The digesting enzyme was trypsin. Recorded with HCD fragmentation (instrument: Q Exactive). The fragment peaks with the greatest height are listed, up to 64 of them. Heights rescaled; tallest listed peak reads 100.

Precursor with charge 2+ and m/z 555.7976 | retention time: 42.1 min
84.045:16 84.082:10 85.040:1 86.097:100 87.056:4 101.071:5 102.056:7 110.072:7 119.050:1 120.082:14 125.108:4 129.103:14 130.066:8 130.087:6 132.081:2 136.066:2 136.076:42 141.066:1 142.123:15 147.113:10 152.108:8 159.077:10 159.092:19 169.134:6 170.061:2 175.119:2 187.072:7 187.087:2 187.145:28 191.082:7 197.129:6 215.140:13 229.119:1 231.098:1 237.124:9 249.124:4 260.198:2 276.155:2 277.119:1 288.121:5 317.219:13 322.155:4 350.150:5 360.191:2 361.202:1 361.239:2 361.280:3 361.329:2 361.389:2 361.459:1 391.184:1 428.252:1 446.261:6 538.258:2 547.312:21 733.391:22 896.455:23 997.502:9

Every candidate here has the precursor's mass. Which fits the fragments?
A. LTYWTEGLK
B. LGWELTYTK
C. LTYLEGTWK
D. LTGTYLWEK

Best fit: A
Matched b and y ions stand at 9 for A, 2 for B, 5 for C and 5 for D.

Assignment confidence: 0.99
Assigned peaks: 147.113 y1 | 260.198 y2 | 317.219 y3 | 446.261 y4 | 547.312 y5 | 733.391 y6 | 896.455 y7 | 997.502 y8 | 215.140 b2 | 129.103 y1-18 | 130.087 y1-17 | 428.252 y4-18 | 197.129 b2-18 | 360.191 b3-18 | 187.145 a2 | 159.077 internal EG-28 | 187.072 internal EG | 231.098 internal TE | 288.121 internal TEG | 322.155 internal YW-28 | 350.150 internal YW | 84.045 immonium E-18 | 84.082 immonium K-17 | 86.097 immonium L/I | 102.056 immonium E | 136.076 immonium Y | 159.092 immonium W